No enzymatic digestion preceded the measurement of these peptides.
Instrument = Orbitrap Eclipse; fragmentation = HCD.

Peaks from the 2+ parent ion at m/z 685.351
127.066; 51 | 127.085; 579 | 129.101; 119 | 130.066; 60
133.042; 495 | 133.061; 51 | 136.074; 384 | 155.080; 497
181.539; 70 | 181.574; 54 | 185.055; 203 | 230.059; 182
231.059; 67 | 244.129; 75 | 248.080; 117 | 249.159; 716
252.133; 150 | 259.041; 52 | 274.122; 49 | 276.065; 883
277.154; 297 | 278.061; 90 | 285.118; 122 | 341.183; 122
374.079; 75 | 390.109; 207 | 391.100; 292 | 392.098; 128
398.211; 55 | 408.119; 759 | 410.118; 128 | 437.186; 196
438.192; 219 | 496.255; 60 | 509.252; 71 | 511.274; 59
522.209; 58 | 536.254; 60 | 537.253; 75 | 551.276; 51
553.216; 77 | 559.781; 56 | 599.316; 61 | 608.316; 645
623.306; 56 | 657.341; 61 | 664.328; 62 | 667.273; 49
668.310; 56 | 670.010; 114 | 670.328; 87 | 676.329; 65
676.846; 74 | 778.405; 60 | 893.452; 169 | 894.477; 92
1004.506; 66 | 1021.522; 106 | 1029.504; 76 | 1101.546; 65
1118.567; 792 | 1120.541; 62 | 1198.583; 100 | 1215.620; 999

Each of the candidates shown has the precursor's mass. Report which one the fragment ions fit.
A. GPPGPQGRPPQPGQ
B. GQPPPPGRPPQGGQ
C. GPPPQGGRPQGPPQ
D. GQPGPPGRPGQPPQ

C
Matched b and y ions stand at 7 for A, 1 for B, 13 for C and 4 for D.

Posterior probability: 0.99
Labelled peaks: 244.129 (y2), 341.183 (y3), 398.211 (y4), 623.306 (y6), 893.452 (y9), 1021.522 (y10), 1118.567 (y11), 559.781 (y11^2), 1215.620 (y12), 608.316 (y12^2), 155.080 (b2), 252.133 (b3), 1029.504 (b11), 1004.506 (y10-17), 1101.546 (y11-17), 551.276 (y11-17^2), 1198.583 (y12-17), 127.085 (a2), 676.846 (prec-17^2)